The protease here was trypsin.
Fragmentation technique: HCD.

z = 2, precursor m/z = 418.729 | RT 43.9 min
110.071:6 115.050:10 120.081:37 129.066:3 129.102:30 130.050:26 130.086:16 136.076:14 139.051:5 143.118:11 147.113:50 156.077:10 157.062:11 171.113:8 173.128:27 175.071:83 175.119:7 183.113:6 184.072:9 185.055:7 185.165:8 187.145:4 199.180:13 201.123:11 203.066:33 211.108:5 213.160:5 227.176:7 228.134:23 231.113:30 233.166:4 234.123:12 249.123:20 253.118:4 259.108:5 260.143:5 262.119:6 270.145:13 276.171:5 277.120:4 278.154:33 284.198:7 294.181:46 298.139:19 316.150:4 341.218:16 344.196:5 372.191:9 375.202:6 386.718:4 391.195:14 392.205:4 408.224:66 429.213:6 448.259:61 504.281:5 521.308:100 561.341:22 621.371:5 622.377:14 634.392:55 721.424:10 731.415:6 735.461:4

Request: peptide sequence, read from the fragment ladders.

Converting the precursor at m/z 418.729 (2+) to neutral mass gives 835.443 Da.

Starting from water plus a proton (19.018), the y series reads from the C-terminus:
y1 147.113: +128.095 = K
y2 294.181: +147.068 = F
y3 408.224: +114.043 = N
y4 521.308: +113.084 = L/I
y5 634.392: +113.084 = L/I
y6 721.424: +87.032 = S
The last y ion falls 115.03 short of MH+, which corresponds to D

b series from the N-terminal end, starting value H+ (1.007):
b2 203.066: +202.059 = possibly A + M, or D + S
b3 316.150: +113.084 = L/I

Peptide matched to the spectrum: DSLINFK, computed mass 835.444 Da. Telling L from I takes more than these masses.

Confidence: confident
Ion assignments:
y4 521.308
a2 175.071
y3 408.224
y5 634.392
y1 147.113
y2 294.181
imm F 120.081
b2 203.066
y1-H2O 129.102
SL-CO internal 173.128
IN internal 228.134
b3-H2O 298.139
y1-NH3 130.086
LIN internal 341.218
y3-NH3 391.195
LI-CO internal 199.180
NF-CO internal 234.123
SL internal 201.123
y6 721.424
LI internal 227.176
b2-H2O 185.055
SL-H2O internal 183.113
INF internal 375.202
NF internal 262.119
y2-H2O 276.171
y4-NH3 504.281
b3 316.150